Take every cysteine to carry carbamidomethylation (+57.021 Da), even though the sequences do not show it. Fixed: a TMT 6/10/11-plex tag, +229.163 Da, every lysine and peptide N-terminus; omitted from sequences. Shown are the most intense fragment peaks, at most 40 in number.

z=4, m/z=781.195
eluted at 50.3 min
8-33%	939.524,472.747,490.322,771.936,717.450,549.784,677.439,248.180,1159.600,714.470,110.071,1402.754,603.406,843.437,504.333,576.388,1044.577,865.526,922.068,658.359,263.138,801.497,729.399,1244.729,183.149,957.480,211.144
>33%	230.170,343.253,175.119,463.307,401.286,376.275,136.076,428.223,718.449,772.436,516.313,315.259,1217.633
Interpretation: DEALASGAATYLQKPIDIETLSK
ID confidence: secure
Monoisotopic mass: 3120.7527 Da; Matched intensity: 35%; Bond coverage: 10 of 22; Protein match: Response regulator (DQK91_19355, A0A6P1ZB02); Position in protein: 92-114; Taxon: Oceanidesulfovibrio marinus; Residues whose order the peaks leave open: D1-L4, S6-Y11, P15-E19
Annotation:
136.076: imm. Y
230.170: tag ion
376.275: y1
463.307: y2
576.388: y3
658.359: b4
677.439: y4
729.399: b5
801.497: y10++
865.526: y11++
922.068: y12++
939.524: b14++
1244.729: y9

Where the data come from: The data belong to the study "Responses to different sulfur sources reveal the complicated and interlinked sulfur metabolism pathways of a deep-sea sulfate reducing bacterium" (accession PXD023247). Organism of origin: Oceanidesulfovibrio marinus. Experimental condition: run type: fraction series; strain: CS1; material: cells. Digestion protease: trypsin. Instrument and fragmentation method: Q Exactive Plus, HCD.